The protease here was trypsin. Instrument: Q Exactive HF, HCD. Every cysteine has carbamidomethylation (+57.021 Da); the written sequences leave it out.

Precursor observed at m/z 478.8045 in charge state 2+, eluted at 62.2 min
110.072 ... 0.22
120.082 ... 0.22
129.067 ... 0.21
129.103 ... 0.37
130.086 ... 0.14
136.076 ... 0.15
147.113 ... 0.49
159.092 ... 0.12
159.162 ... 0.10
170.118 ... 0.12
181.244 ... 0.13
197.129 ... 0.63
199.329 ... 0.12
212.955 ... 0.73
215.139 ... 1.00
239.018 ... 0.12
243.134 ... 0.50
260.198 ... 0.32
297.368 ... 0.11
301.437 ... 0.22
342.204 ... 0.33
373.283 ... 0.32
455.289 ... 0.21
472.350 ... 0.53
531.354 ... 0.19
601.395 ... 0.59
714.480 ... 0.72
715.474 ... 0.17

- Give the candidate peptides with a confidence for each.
  EILEVLIK
Estimated probability: 99%

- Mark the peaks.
    147.113 y1
  260.198 y2
  373.283 y3
  472.350 y4
  601.395 y5
  714.480 y6
  243.134 b2
  129.103 y1-H2O
  130.086 y1-NH3
  215.139 a2
  342.204 int(LEV)
  455.289 int(ILEV)

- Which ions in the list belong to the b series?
  b2.

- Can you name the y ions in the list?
  y1, y2, y3, y4, y5 and y6.